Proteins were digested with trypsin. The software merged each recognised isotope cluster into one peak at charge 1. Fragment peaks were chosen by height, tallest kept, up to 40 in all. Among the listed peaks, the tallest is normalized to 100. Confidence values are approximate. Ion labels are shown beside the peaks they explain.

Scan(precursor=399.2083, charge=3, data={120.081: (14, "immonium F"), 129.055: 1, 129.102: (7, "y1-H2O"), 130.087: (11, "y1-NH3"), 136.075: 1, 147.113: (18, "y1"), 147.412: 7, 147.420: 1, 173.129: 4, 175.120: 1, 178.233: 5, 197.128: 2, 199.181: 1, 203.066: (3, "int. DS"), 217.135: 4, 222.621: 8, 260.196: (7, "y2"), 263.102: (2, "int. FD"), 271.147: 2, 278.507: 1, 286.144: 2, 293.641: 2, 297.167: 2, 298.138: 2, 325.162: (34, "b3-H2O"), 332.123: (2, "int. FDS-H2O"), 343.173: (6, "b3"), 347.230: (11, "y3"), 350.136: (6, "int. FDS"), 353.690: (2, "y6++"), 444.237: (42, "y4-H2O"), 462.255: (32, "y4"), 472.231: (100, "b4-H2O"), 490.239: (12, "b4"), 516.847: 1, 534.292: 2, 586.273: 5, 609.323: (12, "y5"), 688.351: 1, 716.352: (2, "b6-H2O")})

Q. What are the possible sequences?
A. EGRFPFDSIK
Estimated confidence: 99%

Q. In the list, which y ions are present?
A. y1, y2, y3, y4, y5 and y6.

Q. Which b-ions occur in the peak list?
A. b3 and b4.

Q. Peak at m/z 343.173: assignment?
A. For m/z 343.173, the assignment is b3: the first 3 residues (EGR), charge 1+.